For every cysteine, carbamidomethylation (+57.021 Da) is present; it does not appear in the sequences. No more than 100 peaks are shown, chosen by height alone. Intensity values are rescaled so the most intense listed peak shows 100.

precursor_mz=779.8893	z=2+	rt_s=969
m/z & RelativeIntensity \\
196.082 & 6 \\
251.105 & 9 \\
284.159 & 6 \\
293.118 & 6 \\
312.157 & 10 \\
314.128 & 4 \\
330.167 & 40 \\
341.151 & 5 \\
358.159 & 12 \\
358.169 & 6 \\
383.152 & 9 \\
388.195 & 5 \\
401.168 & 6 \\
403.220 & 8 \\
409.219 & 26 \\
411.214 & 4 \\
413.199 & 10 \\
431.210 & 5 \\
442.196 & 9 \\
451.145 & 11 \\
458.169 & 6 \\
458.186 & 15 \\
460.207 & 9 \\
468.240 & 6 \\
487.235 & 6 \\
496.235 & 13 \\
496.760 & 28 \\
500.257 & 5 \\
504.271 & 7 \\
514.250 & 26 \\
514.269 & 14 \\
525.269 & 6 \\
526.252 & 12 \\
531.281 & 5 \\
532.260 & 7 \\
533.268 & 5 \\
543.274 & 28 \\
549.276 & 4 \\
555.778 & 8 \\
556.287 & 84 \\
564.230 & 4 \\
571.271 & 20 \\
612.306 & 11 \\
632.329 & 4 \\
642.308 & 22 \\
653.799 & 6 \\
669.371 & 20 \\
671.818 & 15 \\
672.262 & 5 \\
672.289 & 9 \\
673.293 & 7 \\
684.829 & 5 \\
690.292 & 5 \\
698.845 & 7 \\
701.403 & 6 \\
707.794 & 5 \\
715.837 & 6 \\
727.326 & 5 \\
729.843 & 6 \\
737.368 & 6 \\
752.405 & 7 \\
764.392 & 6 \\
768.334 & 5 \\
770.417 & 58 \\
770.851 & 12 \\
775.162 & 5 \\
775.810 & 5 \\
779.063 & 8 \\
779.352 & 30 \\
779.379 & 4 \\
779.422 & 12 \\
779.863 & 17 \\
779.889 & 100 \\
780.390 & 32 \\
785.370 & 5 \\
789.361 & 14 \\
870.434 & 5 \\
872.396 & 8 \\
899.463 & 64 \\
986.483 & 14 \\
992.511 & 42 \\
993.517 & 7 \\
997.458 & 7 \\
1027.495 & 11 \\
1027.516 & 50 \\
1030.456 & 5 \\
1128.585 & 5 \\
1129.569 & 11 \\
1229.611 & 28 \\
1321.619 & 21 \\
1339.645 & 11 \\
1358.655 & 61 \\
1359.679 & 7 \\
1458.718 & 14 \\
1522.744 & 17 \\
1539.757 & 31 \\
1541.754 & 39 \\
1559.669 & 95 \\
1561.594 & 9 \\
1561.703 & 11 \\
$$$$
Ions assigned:
ion	m/z
precursor²⁺	779.889
y4	556.287
y7	899.463
y11	1358.655
y6	770.417
y8	1027.516
b3	330.167
precursor²⁺ isotope	780.390
y10	1229.611
y3	409.219
b5-H2O	514.250
b6-H2O	642.308
y5	669.371
y8²⁺	514.269
b7	789.361
b3-H2O	312.157
b4-H2O	413.199
y9-H2O²⁺	555.778
b8-H2O	872.396
a4	403.220
y6-H2O	752.405
b5	532.260
int(TIFY)	525.269
b4	431.210
b5 isotope	533.268
Plausible peptides:
- TVETTQETIFYAR - confident, 99%
Modifications: none; Monoisotopic mass: 1557.7675 Da; Cleavages seen: 9 of 12; Source protein: DUF5117 domain-containing protein (Amuc_1343, B2UKP4); Location: 58-70; Observed mass: 1557.764 Da; Order taken from the database: T1-V2, Y11-R13

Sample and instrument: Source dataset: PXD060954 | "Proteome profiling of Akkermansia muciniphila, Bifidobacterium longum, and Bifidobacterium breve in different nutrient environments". This one is from Akkermansia muciniphila ATCC BAA-835. Proteolysis was carried out with trypsin. Instrument for these spectra: timsTOF Pro.